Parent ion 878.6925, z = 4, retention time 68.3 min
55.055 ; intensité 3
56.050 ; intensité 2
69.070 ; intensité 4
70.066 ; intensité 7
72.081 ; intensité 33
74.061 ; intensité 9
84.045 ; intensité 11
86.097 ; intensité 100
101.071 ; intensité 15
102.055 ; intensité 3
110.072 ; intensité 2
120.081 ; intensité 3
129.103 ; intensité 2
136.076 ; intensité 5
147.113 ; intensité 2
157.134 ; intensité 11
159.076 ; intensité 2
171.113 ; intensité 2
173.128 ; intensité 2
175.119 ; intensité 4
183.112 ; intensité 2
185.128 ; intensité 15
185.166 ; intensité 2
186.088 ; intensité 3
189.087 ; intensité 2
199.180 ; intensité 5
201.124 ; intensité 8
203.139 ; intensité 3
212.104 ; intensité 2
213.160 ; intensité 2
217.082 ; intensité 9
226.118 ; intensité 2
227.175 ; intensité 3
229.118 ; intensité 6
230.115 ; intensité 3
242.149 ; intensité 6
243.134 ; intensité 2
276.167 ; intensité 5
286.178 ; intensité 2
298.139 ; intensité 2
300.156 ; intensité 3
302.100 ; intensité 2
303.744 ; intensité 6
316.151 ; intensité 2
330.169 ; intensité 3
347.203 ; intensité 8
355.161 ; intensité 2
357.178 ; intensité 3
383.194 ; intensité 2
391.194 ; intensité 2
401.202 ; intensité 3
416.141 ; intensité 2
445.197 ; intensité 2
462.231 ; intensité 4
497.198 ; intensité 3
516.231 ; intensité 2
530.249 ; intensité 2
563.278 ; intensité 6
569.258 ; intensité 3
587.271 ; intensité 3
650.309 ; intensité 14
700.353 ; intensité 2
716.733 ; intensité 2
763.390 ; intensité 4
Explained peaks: 175.12 -> y1 +R, 276.17 -> y2 +T, 347.20 -> y3 +A, 462.23 -> y4 +D, 563.28 -> y5 +T, 650.31 -> y6 +S, 763.39 -> y7 +L, 185.13 -> b2 +LA, 286.18 -> b3 +T, 401.20 -> b4 +D, 530.25 -> b5 +E, 587.27 -> b6 +G, 700.35 -> b7 +L, 445.20 -> y4-NH3, 383.19 -> b4-H2O, 569.26 -> b6-H2O, 157.13 -> a2, 159.08 -> internal-TG, 171.11 -> internal-GL, 173.13 -> internal-VT-CO, 183.11 -> internal-VT-H2O, 185.17 -> internal-VL-CO, 186.09 -> internal-GQ, 189.09 -> internal-ST, 199.18 -> internal-LL-CO, 201.12 -> internal-VT, 212.10 -> internal-QT-H2O, 213.16 -> internal-VL, 217.08 -> internal-TD, 227.18 -> internal-LL, 229.12 -> internal-EV, 230.12 -> internal-QT, 242.15 -> internal-IQ, 243.13 -> internal-LE, 298.14 -> internal-VTD-H2O, 300.16 -> internal-EGL, 302.10 -> internal-DEG, 316.15 -> internal-VTD, 357.18 -> internal-DIQ, 72.08 -> V immonium, 74.06 -> T immonium, 84.05 -> E-H2O immonium, 86.10 -> L/I immonium, 101.07 -> Q immonium, 102.06 -> E immonium, 110.07 -> H immonium
Likeliest peptide: LATDEGLEVTDIQTGQGNLEDHLLSVLSTDATR
Estimated probability: 90%
Error: +2.4 ppm | Explained intensity: 86% | Bonds covered: 13 of 32 | Protein match: ABC transporter ATP-binding protein (FTRO_0070210, A0A3F3HC81) | Protein positions: 270-302 | Neutral mass: 3510.741 Da | Order not fixed by the main ion series: L1-A2, E8-V26

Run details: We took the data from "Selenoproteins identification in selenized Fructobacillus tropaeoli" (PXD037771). The sample was obtained from Fructobacillus tropaeoli. Cleaved with trypsin. Note that the data were acquired on Q Exactive HF with HCD fragmentation.